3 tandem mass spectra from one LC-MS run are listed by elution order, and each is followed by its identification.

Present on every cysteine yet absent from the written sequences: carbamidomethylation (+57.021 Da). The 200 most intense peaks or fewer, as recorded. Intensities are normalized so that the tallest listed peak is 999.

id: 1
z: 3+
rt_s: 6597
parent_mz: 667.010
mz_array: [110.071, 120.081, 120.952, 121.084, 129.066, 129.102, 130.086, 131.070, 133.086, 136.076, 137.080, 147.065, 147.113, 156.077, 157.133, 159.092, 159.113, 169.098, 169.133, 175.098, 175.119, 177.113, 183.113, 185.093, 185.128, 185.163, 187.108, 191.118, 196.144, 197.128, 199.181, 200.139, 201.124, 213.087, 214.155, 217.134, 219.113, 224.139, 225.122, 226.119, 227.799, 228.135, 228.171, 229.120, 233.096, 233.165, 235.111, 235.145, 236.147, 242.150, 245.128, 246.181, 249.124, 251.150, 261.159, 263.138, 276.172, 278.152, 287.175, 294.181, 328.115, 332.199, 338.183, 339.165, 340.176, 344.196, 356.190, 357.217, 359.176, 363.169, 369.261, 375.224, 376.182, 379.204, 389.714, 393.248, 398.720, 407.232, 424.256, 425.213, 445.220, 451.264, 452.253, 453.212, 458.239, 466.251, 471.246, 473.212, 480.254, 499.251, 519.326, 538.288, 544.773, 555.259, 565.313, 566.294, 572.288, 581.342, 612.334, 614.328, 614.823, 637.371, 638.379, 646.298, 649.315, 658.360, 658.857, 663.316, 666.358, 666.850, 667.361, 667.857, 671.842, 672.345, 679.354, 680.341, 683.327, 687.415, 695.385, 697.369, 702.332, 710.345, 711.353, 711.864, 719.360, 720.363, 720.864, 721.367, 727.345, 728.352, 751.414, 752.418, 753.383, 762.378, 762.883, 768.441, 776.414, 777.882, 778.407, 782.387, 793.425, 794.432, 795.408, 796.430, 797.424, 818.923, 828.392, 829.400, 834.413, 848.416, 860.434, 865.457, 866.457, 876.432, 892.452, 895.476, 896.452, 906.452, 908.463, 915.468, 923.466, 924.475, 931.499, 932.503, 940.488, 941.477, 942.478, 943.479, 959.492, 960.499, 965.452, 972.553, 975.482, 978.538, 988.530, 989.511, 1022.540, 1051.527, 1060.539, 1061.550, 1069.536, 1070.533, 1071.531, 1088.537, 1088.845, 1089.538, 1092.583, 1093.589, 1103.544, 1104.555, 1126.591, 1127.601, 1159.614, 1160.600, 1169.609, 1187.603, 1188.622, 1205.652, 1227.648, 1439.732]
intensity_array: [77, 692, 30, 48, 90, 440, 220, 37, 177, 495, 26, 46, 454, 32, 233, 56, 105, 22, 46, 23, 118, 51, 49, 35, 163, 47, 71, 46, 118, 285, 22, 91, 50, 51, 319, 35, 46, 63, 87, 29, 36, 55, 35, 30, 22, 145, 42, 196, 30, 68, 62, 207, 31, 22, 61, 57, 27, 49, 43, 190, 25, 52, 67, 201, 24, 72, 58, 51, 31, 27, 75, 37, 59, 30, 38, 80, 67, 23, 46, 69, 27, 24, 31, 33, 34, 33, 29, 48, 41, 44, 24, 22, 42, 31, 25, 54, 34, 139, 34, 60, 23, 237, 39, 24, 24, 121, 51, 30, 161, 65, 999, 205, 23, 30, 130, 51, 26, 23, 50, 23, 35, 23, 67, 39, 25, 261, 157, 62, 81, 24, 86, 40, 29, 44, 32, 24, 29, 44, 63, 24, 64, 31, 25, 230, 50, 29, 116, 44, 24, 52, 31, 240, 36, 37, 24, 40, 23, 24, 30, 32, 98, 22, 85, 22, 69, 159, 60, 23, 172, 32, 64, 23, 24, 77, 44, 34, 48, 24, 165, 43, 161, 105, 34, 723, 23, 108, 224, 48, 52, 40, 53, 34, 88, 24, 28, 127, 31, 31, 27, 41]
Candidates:
1. LAFLDPDTGKLTGGSFTMK (prob. 0.99)
Modified residues: none
Assignments: immonium F 120.08, immonium F M+1 121.08, y1-H2O 129.10, y1-NH3 130.09, y1 147.11, a2 157.13, b2 185.13, y2 278.15, int. DPD 328.12, b3 332.20, y3 379.20, y9²⁺ 471.25, int. PDTGK 499.25, int. PDTGKL 612.33, y12²⁺ 614.33, y13-NH3²⁺ 663.32, y13²⁺ 671.84, y13²⁺ M+1 672.35, y14-H2O²⁺ 711.35, y14²⁺ 720.36, y14²⁺ M+1 720.86, y14²⁺ M+2 721.37, y7 727.35, y7 M+1 728.35, y15²⁺ 777.88, y8 828.39, y8 M+1 829.40, y16²⁺ 834.41, y9-H2O 923.47, y9-H2O M+1 924.48, y9 941.48, y9 M+1 942.48, y9 M+2 943.48, y11 1126.59, y11 M+1 1127.60, y12 1227.65, y14 1439.73
Probably co-isolated: QININNPFVFK/2 at m/z 667.37, with b2 242.15, y2 294.18, b3 356.19, y3 393.25, y5 637.37, y6 751.41, y7 865.46, y8 978.54, y9 1092.58

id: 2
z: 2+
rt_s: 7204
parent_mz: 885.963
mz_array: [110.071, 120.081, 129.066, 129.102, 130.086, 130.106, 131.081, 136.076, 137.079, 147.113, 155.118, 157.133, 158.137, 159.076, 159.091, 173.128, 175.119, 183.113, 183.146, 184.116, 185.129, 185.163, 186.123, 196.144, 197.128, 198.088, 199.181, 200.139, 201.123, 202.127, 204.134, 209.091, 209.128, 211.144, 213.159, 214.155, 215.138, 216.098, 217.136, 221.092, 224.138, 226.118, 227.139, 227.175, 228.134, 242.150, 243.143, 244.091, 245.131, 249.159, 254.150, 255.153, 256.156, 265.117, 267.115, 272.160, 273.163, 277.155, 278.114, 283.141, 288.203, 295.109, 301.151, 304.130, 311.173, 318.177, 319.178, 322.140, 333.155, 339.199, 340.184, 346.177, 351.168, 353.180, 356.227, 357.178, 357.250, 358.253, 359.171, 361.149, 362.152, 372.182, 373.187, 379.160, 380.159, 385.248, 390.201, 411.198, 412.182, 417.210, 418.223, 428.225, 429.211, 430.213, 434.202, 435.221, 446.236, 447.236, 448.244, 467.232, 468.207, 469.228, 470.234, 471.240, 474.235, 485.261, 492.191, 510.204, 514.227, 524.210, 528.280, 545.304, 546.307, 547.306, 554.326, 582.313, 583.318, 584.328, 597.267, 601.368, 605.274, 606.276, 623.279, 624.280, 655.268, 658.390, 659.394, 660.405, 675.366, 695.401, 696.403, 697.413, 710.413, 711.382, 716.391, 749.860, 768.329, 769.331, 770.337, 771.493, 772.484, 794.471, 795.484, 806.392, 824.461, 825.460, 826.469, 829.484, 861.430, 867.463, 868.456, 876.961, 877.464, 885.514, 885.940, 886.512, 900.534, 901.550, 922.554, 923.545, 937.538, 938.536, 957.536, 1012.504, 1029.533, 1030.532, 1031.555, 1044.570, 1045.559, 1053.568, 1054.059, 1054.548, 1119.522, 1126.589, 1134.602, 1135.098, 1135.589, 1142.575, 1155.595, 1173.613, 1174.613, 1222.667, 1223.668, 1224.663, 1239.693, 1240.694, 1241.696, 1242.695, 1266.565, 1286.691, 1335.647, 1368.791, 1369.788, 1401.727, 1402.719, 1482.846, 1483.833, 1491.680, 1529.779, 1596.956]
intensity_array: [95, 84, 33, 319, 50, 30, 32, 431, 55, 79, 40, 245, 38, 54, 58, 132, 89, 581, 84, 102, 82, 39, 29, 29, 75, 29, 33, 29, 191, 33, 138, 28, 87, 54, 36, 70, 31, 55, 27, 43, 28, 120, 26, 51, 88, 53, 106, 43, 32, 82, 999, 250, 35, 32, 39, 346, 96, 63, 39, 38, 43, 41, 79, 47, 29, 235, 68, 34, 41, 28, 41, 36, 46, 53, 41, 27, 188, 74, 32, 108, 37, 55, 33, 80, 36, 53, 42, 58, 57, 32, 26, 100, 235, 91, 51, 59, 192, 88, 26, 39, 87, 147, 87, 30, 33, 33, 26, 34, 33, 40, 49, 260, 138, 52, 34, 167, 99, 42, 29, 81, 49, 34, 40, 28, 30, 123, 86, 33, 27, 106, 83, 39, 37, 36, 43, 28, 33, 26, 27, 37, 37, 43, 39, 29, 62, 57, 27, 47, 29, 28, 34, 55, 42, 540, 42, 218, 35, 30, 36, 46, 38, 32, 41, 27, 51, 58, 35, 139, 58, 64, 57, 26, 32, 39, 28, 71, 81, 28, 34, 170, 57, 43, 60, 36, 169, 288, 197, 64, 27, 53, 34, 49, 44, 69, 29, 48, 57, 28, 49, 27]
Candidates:
1. QLQDIESQLDALELR (prob. 0.90)
Modified residues: none
Assignments: y1 175.12, a2 214.16, b2-H2O 224.14, b2 242.15, y2 288.20, b3-NH3 353.18, b4-H2O 467.23, b4-NH3 468.21, y5 601.37, y6 716.39, y7 829.48, p-H2O²⁺ 876.96, p-H2O²⁺ M+1 877.46, y8 957.54, y9 1044.57, y10-H2O 1155.60, y10 1173.61, y10 M+1 1174.61, y11 1286.69, y12 1401.73, y12 M+1 1402.72, y13 1529.78

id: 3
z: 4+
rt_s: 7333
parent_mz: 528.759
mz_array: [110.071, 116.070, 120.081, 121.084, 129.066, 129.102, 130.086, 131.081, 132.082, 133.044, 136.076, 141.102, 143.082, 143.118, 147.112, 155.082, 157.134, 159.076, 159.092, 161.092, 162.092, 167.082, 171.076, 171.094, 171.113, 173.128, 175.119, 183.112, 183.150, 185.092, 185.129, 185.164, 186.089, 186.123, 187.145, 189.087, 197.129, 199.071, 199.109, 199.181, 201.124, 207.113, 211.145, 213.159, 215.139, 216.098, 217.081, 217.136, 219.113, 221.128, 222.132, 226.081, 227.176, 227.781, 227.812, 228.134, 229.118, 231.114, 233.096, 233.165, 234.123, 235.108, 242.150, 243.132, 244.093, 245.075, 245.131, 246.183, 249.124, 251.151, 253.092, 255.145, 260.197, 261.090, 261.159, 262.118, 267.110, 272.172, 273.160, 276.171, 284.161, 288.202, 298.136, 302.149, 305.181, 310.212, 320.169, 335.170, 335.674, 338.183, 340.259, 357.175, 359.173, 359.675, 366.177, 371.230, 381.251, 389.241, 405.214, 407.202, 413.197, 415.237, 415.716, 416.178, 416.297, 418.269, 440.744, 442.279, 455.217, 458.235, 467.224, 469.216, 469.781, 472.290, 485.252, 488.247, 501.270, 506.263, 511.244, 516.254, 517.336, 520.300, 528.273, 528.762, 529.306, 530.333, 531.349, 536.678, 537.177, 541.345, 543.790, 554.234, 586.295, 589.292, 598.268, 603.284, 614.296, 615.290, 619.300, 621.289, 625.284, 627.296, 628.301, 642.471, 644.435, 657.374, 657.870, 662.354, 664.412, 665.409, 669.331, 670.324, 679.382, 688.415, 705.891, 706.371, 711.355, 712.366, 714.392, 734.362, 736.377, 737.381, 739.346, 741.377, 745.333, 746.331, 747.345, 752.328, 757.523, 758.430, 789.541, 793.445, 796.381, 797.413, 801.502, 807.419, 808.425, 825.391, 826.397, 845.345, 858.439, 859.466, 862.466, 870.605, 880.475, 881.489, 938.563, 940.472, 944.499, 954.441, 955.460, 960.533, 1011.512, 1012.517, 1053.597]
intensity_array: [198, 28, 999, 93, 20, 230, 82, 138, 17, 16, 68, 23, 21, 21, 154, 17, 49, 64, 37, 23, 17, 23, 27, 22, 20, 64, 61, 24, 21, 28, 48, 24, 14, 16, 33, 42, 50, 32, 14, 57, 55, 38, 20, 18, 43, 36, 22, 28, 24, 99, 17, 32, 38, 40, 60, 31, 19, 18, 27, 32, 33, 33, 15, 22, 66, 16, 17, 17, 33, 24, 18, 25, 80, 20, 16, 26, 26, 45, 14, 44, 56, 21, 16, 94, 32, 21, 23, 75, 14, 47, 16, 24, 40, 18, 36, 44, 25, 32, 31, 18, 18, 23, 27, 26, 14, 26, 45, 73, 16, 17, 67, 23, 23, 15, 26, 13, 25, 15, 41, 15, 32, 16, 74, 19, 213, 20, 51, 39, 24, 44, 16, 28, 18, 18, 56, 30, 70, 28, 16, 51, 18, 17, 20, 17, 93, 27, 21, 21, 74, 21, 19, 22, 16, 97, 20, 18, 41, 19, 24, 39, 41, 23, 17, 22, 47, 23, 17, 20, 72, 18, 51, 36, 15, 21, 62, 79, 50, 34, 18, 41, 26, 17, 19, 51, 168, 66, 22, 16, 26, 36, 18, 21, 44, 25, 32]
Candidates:
1. FSLHEMLNEMSEFKELK (prob. 0.99)
Modified residues: none
Assignments: immonium H 110.07, immonium F 120.08, immonium F M+1 121.08, y1-H2O 129.10, y1-NH3 130.09, y1 147.11, a2 207.11, b4-H2O²⁺ 234.12, b2 235.11, b4²⁺ 243.13, y2 260.20, int. SLH 338.18, int. LNE 357.18, int. MLN 359.17, y3-H2O 371.23, y3 389.24, int. EFK 405.21, y7²⁺ 440.74, int. SLHE 467.22, b4 485.25, y8²⁺ 506.26, y4 517.34, p⁴⁺ 528.76, b5 614.30, y10-NH3²⁺ 619.30, y5 664.41, y5 M+1 665.41, b6 745.33, b6 M+1 746.33, y6 793.45, y7-H2O 862.47, y7 880.48, b8-H2O 954.44, y8 1011.51, y8 M+1 1012.52

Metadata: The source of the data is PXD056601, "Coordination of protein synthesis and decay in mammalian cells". The sample analysed here came from Mus musculus. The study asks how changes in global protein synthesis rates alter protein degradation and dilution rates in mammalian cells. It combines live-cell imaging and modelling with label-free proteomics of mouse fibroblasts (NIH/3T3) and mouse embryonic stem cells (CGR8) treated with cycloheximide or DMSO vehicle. The digestion used trypsin. Fragmentation was carried out by HCD, with Orbitrap Exploris 480 as the instrument.